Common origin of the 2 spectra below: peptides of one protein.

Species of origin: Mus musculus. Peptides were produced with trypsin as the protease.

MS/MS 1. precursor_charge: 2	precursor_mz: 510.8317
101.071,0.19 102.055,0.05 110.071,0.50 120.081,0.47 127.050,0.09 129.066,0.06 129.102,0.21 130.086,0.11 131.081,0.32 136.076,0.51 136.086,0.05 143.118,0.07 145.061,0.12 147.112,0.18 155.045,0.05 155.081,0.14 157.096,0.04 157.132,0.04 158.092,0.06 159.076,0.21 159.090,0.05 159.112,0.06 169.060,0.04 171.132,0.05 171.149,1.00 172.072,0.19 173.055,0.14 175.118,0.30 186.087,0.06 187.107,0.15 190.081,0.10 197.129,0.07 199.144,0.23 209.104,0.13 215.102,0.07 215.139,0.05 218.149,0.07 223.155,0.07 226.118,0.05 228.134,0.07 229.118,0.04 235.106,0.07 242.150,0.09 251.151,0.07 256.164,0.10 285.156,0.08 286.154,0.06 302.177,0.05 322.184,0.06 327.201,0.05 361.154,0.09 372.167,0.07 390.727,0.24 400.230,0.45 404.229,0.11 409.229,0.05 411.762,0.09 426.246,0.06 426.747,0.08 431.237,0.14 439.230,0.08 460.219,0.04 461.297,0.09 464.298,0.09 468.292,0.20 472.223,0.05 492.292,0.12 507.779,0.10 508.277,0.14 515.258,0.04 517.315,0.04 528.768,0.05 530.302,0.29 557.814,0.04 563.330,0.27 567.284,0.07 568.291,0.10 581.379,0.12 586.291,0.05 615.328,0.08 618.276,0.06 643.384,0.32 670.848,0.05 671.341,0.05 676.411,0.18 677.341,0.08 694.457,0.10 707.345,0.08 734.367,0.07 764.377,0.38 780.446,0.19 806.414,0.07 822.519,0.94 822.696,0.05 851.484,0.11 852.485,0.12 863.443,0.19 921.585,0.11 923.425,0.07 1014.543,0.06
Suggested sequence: VVGALLHALK (99%)
Fragment assignments:
  110.071 Imm-H
  129.102 y1-H2O
  130.086 y1-NH3
  147.112 y1
  171.149 a2
  199.144 b2
  228.134 int VGA
  242.150 int GAL
  256.164 b3
  322.184 int LHA
  327.201 b4
  411.762 y8^2
  461.297 y9^2
  468.292 y4
  581.379 y5
  694.457 y6
  822.519 y8
  921.585 y9
Further peaks fit a co-eluting peptide: SAVSC(cam)LWAK (2+), giving b2 159.076, y2 218.149, y3 404.229, y4 517.315, y5 677.341, y6 764.377, y7 863.443

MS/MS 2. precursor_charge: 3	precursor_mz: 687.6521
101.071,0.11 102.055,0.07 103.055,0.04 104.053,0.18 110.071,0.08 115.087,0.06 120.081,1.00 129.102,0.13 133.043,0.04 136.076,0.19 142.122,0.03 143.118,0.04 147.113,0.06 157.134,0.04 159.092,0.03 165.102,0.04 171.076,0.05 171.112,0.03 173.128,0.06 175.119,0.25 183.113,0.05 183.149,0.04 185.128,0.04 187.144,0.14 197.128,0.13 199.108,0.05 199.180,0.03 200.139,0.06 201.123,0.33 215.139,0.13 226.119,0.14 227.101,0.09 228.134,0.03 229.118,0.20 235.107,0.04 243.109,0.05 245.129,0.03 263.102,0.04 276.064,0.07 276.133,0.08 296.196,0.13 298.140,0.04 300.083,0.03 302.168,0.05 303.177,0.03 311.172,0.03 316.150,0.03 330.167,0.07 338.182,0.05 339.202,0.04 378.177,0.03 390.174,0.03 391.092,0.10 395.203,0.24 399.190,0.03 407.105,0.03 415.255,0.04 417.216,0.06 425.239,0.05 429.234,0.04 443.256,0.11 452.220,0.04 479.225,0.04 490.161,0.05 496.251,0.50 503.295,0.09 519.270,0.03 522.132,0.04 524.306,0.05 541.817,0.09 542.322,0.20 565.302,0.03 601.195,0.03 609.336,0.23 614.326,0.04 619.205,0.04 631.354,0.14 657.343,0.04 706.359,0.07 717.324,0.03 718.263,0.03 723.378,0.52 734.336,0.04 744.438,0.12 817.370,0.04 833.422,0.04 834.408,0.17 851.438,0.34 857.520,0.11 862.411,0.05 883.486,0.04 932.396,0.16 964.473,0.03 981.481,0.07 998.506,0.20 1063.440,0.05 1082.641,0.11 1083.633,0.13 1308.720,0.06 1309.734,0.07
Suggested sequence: LTVEVDC(cam)DMFQNLTGYR (99%)
Fragment assignments:
  101.071 Imm-Q
  102.055 Imm-E
  104.053 Imm-M
  120.081 Imm-F
  133.043 Imm-C(cam)
  136.076 Imm-Y
  173.128 int TV-CO
  175.119 y1
  183.113 int TV-H2O
  187.144 a2
  197.128 b2-H2O
  200.139 int NL-CO
  201.123 int TV
  215.139 b2
  228.134 int NL
  229.118 int VE
  243.109 int QN
  276.064 int DC(cam)
  276.133 int FQ
  296.196 b3-H2O
  330.167 int TVE
  338.182 y2
  378.177 y3-NH3
  390.174 int FQN
  391.092 int DC(cam)D
  395.203 y3
  407.105 int C(cam)DM
  417.216 y7-H2O^2
  425.239 b4-H2O
  429.234 int TVEV
  479.225 y4-NH3
  490.161 int VDC(cam)D
  496.251 y4
  522.132 int DC(cam)DM
  524.306 b5-H2O
  542.322 b5
  609.336 y5
  657.343 b6
  706.359 y6-NH3
  723.378 y6
  817.370 b7
  833.422 y7-H2O
  834.408 y7-NH3
  851.438 y7
  932.396 b8
  981.481 y8-NH3
  998.506 y8
  1063.440 b9

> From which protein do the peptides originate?
Protein 4.2 (Epb42, P49222).

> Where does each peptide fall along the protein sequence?
VVGALLHALK (214-223), LTVEVDCDMFQNLTGYR (664-680).

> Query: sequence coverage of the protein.
Out of 691 residues, 27; that is 4%.